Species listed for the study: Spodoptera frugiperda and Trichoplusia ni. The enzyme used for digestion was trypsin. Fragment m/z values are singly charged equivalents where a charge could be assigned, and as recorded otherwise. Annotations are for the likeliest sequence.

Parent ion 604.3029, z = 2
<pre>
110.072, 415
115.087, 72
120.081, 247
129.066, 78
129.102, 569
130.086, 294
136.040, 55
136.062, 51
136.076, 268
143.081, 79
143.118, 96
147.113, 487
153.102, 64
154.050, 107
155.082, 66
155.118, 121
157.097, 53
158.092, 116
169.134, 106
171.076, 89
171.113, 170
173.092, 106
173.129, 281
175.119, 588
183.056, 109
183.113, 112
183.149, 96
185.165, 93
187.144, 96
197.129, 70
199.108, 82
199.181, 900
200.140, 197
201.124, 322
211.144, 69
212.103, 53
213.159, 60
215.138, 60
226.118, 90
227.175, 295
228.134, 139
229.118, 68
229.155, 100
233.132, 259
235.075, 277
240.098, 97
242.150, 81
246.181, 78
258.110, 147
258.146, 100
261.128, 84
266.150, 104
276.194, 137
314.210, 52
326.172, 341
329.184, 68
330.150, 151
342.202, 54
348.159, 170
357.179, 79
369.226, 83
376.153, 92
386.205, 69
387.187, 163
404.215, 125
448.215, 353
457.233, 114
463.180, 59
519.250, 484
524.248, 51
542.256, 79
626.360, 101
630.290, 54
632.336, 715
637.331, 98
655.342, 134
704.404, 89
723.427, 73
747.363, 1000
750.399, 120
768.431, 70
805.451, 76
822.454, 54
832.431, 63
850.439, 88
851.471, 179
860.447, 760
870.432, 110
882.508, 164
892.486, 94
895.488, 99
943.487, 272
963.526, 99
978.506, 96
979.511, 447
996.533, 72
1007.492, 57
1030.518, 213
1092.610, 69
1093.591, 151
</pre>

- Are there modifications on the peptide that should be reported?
  Yes. Present: oxidation on M3.

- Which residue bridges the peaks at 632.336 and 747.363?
  With a residue mass of 115.027, aspartate (D) matches the gap of 115.027.

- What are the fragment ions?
  175.119 [y(1) +R], 448.215 [y(4) +GSE], 519.250 [y(5) +A], 632.336 [y(6) +L], 747.363 [y(7) +D], 860.447 [y(8) +I], 1007.492 [y(9) +M[+15.9949]], 201.124 [b(2) +LS], 348.159 [b(3) +M[+15.9949]], 158.092 [y(1)-17], 943.487 [y(9)-64], 1030.518 [y(10)-64], 183.113 [b(2)-18], 330.150 [b(3)-18], 173.129 [a(2)], 242.150 [internal LAG], 329.184 [internal LAGS], 342.202 [internal IDL], 357.179 [internal DLAG], 376.153 [internal M[+15.9949]ID]

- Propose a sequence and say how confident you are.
  LSM[+15.9949]IDLAGSER
Confidence: confident, 99%

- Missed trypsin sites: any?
  No missed sites.

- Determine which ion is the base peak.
  m/z 747.363 corresponds to y(7), i.e. the last 7 residues (DLAGSER), charge 1+.